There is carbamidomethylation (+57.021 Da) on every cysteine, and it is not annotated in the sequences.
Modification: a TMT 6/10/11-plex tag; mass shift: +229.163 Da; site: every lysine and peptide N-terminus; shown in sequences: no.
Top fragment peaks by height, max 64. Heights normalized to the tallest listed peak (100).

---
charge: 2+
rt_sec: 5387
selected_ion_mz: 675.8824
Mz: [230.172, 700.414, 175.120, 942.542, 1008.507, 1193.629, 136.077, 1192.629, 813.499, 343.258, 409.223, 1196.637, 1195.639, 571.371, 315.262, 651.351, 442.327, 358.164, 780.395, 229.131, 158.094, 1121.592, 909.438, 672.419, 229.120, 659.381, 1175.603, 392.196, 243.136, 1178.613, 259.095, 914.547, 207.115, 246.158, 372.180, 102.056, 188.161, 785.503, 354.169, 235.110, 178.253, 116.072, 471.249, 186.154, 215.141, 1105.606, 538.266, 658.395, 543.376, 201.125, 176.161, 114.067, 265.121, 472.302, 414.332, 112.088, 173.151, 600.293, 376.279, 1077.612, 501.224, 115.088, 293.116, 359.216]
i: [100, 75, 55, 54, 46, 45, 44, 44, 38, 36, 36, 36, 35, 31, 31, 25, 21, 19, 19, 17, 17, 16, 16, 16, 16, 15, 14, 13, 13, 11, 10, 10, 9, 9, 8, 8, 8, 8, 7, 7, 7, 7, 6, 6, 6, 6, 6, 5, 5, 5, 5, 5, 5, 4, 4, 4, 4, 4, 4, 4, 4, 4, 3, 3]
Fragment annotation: 175.120 (y1 +R) | 246.158 (y2 +A) | 409.223 (y3 +Y) | 538.266 (y4 +E) | 651.351 (y5 +L) | 780.395 (y6 +E) | 909.438 (y7 +E) | 1008.507 (y8 +V) | 343.258 (b1 +I) | 442.327 (b2 +V) | 571.371 (b3 +E) | 700.414 (b4 +E) | 813.499 (b5 +L) | 942.542 (b6 +E) | 1105.606 (b7 +Y) | 158.094 (y1-NH3) | 229.131 (y2-NH3) | 392.196 (y3-NH3) | 315.262 (a1) | 414.332 (a2) | 543.376 (a3) | 672.419 (a4) | 785.503 (a5) | 914.547 (a6) | 1077.612 (a7) | 201.125 (internal-VE-CO) | 207.115 (internal-YA-CO) | 215.141 (internal-EL-CO) | 229.120 (internal-VE) | 235.110 (internal-YA) | 243.136 (internal-EL) | 259.095 (internal-EE) | 265.121 (internal-EY-CO) | 293.116 (internal-EY) | 354.169 (internal-EEL-H2O) | 358.164 (internal-VEE) | 372.180 (internal-EEL) | 471.249 (internal-VEEL) | 501.224 (internal-EELE) | 102.056 (E immonium) | 112.088 (R-NH3 immonium) | 136.077 (Y immonium) | 230.172 (tag ion)
Sequences that fit:
1. IVEELEYAR (confidence 99%)
Modifications: only the fixed ones
Chemical formula: C58[13C]4H100N13[15N]O19
Precursor error: +8.0 ppm
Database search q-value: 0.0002
Species: Desulfitobacterium hafniense
Measured neutral mass: 1349.750 Da

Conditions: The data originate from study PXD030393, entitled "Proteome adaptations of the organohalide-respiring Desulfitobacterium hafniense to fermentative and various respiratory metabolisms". Sample: Desulfitobacterium hafniense DCB-2. The sample: strain: DCB-2; material: cells; extract: OFF-Gel peptide fraction; fraction: 01. Digestion protease: trypsin. Spectra were recorded on Orbitrap Fusion Lumos using HCD fragmentation.